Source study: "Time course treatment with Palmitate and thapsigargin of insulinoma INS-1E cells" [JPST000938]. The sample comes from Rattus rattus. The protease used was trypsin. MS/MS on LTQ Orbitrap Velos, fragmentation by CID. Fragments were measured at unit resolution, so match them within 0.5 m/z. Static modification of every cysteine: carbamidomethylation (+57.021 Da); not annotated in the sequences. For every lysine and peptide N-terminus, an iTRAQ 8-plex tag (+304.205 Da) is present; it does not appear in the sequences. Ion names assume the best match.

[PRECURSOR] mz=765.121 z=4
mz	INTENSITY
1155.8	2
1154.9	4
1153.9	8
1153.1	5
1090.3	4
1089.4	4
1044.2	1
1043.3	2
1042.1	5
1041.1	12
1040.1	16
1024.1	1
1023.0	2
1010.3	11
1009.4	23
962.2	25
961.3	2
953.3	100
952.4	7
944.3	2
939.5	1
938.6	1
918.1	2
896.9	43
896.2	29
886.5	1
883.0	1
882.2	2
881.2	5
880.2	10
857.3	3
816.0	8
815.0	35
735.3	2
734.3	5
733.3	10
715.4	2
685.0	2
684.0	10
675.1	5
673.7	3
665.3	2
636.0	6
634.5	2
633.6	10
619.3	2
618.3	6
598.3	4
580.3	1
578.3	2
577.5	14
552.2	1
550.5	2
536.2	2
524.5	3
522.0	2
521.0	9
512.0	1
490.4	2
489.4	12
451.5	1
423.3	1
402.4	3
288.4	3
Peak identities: y4 (489.4); y5 (618.3); y6 (733.3); y7 (880.2); y8 (1040.1); y8²⁺ (521.0); y9²⁺ (577.5); y14²⁺ (896.9); b6²⁺ (524.5); b8²⁺ (633.6); b9²⁺ (684.0); b11²⁺ (815.0); b13²⁺ (953.3); b14²⁺ (1009.4); b15²⁺ (1089.4); y4 M+1 (490.4); y6 M+1 (734.3); y7 M+1 (881.2); y8 M+1 (1041.1)
ID: QITREDFATFDYILCM(+15.99)DESNLR (prob. 0.99)
Mods: oxidation on M16; Formula: C125[13C]7H205N34[15N]O44S2; Backbone bonds with an ion: 10 of 21; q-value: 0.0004; Stretches of unproven order: Q1-D6, F7-A8, F10-D11, Y12-I13, S19-R22